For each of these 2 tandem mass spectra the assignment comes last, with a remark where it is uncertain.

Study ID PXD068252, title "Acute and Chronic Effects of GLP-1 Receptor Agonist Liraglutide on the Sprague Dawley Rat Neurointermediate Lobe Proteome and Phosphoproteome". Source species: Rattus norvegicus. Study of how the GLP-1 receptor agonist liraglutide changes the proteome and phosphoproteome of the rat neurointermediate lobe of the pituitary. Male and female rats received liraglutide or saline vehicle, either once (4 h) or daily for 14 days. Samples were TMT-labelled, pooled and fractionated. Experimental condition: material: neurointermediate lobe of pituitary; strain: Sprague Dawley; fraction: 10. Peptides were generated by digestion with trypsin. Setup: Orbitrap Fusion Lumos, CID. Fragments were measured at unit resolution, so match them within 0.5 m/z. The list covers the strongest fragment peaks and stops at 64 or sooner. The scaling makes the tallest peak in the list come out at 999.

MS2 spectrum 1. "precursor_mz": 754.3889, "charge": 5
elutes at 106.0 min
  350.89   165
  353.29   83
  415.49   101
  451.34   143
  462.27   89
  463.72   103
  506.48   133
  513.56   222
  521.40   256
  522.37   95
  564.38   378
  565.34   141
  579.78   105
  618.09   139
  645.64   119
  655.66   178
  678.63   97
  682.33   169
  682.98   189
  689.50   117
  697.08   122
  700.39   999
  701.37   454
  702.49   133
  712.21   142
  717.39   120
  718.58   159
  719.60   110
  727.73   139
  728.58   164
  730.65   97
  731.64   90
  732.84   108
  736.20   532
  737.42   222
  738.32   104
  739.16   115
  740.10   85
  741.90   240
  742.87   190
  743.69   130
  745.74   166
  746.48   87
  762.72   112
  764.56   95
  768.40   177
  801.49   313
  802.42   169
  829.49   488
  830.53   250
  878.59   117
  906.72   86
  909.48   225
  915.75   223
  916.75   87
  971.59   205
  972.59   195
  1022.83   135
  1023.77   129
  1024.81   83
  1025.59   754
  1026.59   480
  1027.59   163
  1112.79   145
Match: [TMTpro]-GAMPPAPVPPGTPAPPGPAAM[Oxidation]MPDGTLGLTPPTTER - very weak, 25%; [TMTpro]-GAMPPAPVPPGTPAPPGPAAMM[Oxidation]PDGTLGLTPPTTER - very weak, 25%; something else - weak, 50%
Localization is not certain.
Neutral mass: 3766.908 Da
Peak identities (first sequence): 350.89 is y6^2 | 564.38 is b3 | 565.34 is b3 M+1 | 700.39 is y6 | 701.37 is y6 M+1 | 801.49 is y7 | 802.42 is y7 M+1 | 829.49 is b6 | 830.53 is b6 M+1 | 971.59 is y9 | 1025.59 is b8 | 1026.59 is b8 M+1

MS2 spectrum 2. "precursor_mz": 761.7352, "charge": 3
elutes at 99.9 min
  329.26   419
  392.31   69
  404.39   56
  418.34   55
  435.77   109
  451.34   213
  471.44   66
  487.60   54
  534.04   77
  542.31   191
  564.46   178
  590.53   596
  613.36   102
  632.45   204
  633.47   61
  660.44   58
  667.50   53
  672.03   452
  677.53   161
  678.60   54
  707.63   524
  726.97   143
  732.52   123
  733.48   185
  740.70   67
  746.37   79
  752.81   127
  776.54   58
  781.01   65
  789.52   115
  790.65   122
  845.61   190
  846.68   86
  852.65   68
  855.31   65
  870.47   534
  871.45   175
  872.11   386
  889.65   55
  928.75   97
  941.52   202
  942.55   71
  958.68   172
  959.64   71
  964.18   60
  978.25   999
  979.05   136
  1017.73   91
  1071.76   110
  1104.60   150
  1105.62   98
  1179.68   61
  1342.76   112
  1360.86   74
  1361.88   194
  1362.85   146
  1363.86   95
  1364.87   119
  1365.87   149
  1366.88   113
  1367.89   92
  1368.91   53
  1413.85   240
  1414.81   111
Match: [TMTpro]-SGLNIYNLYAPC[Carbamidomethyl]AGGVPGR - strong, 90%
Mods: a TMTpro tag on the N-terminus and carbamidomethylation on C12
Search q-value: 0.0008
Neutral mass: 2282.184 Da
Peak identities: 329.26 is y3 | 392.31 is b1 | 435.77 is y9^2 | 471.44 is y10^2 | 542.31 is y6 | 590.53 is b8^2 | 613.36 is y7 | 672.03 is b9^2 | 707.63 is b10^2 | 789.52 is b5 | 870.47 is y9 | 871.45 is y9 M+1 | 928.75 is b15^2 | 941.52 is y10 | 942.55 is y10 M+1 | 978.25 is b16^2 | 1017.73 is b17-18^2 | 1104.60 is y11 | 1105.62 is y11 M+1 | 1179.68 is b8 | 1342.76 is b9 | 1413.85 is b10 | 1414.81 is b10 M+1